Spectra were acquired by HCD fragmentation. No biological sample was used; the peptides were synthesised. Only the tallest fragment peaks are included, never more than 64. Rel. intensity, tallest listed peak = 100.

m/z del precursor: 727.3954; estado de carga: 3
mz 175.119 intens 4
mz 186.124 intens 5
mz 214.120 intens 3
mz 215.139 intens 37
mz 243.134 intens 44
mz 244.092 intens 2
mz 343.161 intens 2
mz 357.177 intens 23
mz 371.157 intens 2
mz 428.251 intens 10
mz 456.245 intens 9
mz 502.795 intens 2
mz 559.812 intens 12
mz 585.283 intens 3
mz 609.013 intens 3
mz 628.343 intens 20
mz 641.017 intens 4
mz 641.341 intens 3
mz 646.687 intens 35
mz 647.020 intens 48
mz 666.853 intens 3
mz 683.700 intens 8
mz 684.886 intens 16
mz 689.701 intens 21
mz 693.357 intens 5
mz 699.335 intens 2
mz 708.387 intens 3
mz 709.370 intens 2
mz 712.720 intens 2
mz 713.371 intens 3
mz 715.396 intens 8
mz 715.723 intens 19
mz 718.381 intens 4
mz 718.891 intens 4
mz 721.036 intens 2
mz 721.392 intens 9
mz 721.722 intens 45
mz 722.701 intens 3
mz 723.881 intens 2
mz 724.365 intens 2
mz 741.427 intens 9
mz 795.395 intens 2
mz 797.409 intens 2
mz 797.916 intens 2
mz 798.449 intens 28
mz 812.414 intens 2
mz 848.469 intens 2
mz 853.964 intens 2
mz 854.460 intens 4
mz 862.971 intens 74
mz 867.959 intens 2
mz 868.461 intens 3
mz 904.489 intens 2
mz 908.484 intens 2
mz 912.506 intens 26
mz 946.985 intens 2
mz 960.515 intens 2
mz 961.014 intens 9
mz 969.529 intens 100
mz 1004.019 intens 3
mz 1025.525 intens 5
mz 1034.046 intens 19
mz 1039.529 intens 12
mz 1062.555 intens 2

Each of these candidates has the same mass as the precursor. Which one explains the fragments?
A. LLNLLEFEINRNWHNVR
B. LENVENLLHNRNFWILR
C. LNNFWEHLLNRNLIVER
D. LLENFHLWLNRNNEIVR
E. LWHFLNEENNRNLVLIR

Which one? B, LENVENLLHNRNFWILR. How many b and y ions match? 2 for A, 23 for B, 2 for C, 3 for D and 3 for E.

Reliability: confident
Labelled peaks:
175.119,y1
186.124,int NV-CO
214.120,int NV
215.139,a2
243.134,b2
244.092,int EN
343.161,int ENV
357.177,b3
428.251,a4
456.245,b4
502.795,y7++
559.812,y8++
585.283,b5
628.343,y9++
646.687,y15+++
647.020,y15+++ isotope
666.853,b11++
684.886,y10++
689.701,y16+++
699.335,b6
721.392,parent-H2O+++
721.722,parent-NH3+++
723.881,b12++
741.427,y11++
795.395,b7-NH3
797.409,b13++
797.916,b13++ isotope
798.449,y12++
812.414,b7
848.469,y6
853.964,y13-H2O++
854.460,y13-NH3++
862.971,y13++
912.506,y14++
946.985,b15++
960.515,y15-H2O++
961.014,y15-NH3++
969.529,y15++
1025.525,y16-NH3++
1034.046,y16++
1062.555,b9